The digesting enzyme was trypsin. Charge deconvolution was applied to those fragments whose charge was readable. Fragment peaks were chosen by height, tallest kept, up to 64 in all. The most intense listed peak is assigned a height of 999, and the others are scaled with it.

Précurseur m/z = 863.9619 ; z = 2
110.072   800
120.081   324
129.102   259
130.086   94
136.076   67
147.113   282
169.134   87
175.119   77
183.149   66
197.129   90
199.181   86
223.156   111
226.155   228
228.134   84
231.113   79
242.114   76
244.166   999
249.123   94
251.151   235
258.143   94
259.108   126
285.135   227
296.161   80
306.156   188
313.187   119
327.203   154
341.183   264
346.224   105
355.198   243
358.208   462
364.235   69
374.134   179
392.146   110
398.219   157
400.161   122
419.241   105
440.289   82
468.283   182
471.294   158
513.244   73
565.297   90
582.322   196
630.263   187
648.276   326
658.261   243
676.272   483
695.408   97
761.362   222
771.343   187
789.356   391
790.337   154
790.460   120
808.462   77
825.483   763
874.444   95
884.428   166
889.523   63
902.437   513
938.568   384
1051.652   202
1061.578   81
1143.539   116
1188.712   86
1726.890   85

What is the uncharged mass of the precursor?
Using (m/z − 1.00728) × 2, the mass is 1725.909 Da.

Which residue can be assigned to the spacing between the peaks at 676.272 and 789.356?
Observed difference: 113.084. Matching residue: leucine or isoleucine (L/I). Residue mass: 113.084.

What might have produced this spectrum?
- EFDFHLLPSGIINPK (near certain, 99%)

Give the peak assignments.
immonium H 110.072
immonium F 120.081
y1-H2O 129.102
y1-NH3 130.086
y1 147.113
HL-CO internal 223.156
y2-H2O 226.155
IN internal 228.134
PSG internal 242.114
y2 244.166
a2 249.123
HL internal 251.151
SGI internal 258.143
b2-H2O 259.108
FH internal 285.135
y3-NH3 341.183
LPSG internal 355.198
y3 358.208
HLL internal 364.235
b3-H2O 374.134
b3 392.146
FHL internal 398.219
DFH internal 400.161
PSGII internal 468.283
y4 471.294
DFHL internal 513.244
PSGIIN internal 582.322
a5 648.276
b5-H2O 658.261
b5 676.272
a6 761.362
b6-H2O 771.343
b6 789.356
y8-NH3 808.462
y8 825.483
a7 874.444
b7-H2O 884.428
b7 902.437
y9 938.568
y10 1051.652
b10 1143.539
y11 1188.712

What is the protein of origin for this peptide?
Adenylosuccinate synthetase (LOC118275336, A0A2H1W6Y8, Spodoptera frugiperda), residues 81 to 95.

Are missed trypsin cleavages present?
None present.